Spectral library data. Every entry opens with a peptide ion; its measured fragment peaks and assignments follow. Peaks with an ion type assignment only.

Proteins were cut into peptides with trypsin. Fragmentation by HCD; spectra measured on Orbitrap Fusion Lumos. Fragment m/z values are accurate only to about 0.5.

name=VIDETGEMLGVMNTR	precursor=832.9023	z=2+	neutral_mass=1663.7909
(175.2,6) y1
(185.2,49) a2
(213.2,20) b2
(276.2,6) y2
(328.2,30) b3
(373.2,5) y3-NH3
(390.3,12) y3
(429.3,4) a4
(457.4,7) b4
(504.3,6) y4-NH3
(521.4,40) y4
(522.3,7) y4 isotope
(530.4,4) a5
(540.3,3) b5-H2O
(558.3,4) b5
(587.3,3) a6
(597.4,3) b6-H2O
(615.4,3) b6
(620.4,14) y5
(621.4,3) y5 isotope
(677.4,100) y6
(678.4,28) y6 isotope
(726.4,3) b7-H2O
(744.5,9) b7
(773.5,3) y7-NH3
(790.5,60) y7
(791.5,20) y7 isotope
(857.5,3) b8-H2O
(875.4,6) b8
(921.6,61) y8
(922.5,24) y8 isotope
(1032.6,3) y9-H2O
(1045.6,2) b10
(1050.6,27) y9
(1051.6,12) y9 isotope
(1089.6,3) y10-H2O
(1090.6,5) y10-NH3
(1107.6,100) y10
(1108.6,44) y10 isotope
(1190.7,4) y11-H2O
(1208.7,68) y11
(1209.6,34) y11 isotope
(1319.7,7) y12-H2O
(1337.7,26) y12
(1338.7,16) y12 isotope
(1434.7,9) y13-H2O
(1435.7,10) y13-NH3
(1436.7,3) y13-NH3 isotope
(1452.7,100) y13
(1453.7,65) y13 isotope
(1565.8,4) y14
(1566.8,2) y14 isotope
Confidence in the match: 99%